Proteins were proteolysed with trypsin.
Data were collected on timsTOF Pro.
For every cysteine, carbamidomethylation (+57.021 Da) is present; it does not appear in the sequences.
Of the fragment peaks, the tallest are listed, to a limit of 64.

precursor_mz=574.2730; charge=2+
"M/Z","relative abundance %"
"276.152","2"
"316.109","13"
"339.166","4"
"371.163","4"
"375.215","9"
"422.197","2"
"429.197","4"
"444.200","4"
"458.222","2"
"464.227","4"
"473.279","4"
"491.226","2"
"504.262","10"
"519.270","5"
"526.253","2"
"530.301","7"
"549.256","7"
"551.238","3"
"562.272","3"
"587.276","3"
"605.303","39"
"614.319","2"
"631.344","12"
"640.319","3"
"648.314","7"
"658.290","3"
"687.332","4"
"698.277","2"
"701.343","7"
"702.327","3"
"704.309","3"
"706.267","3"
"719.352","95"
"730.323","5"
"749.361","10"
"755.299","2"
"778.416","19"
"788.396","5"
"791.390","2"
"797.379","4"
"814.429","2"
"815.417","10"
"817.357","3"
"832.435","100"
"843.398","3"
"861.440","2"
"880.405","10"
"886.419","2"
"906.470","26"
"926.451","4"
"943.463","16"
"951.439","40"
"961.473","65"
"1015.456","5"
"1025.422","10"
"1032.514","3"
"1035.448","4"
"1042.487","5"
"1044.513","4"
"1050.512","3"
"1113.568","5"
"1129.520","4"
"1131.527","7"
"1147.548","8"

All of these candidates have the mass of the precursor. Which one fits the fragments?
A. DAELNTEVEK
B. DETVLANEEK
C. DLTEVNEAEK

It is A, DAELNTEVEK. Matching b and y ions: 9 for A, 2 for B and 2 for C.

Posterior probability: 99%
Annotated peaks:
mz,ion
832.435,y7
719.352,y6
961.473,y8
605.303,y5
943.463,y8-H2O
316.109,b3
504.262,y4
815.417,y7-NH3
375.215,y3
701.343,y6-H2O
429.197,b4
1032.514,y9
702.327,y6-NH3
458.222,int ELNT
276.152,y2
814.429,y7-H2O